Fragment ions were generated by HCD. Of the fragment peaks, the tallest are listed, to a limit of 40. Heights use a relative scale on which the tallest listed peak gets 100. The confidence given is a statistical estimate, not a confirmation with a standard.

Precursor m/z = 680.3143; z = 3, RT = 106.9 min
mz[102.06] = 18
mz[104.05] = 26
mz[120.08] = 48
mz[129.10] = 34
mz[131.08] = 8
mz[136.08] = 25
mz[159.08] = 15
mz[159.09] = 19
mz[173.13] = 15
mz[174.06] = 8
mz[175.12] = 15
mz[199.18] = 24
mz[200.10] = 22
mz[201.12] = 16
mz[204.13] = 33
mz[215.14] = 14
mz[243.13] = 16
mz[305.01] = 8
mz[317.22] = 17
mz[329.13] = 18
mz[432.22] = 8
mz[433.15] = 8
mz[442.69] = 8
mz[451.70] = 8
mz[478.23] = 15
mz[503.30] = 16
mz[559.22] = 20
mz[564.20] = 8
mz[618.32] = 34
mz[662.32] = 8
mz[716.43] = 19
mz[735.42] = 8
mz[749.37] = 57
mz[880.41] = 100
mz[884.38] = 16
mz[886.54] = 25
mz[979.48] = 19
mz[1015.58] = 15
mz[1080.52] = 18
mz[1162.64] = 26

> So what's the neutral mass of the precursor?
2037.921 Da, from (m/z − 1.00728) × 3.

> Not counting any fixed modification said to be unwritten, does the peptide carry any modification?
Yes, the peptide bears carbamidomethylation on C5.

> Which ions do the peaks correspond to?
880.41 → y7
749.37 → y6
618.32 → y5
129.10 → y1-H2O
204.13 → y2
104.05 → immonium M
559.22 → internal-PAC(+57.02)TE
979.48 → y8
159.09 → immonium W
1080.52 → y9
102.06 → immonium E
329.13 → internal-PAC(+57.02)
317.22 → y3
503.30 → y4
243.13 → internal-EL
201.12 → internal-TV
173.13 → internal-TV-CO
159.08 → b2
215.14 → internal-EL-CO
433.15 → internal-MDW
131.08 → a2
564.20 → internal-MMDW

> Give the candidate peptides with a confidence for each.
ASPAC(+57.02)TELETVMMDWLGK
Conf.: confident
Other possibilities: none in contention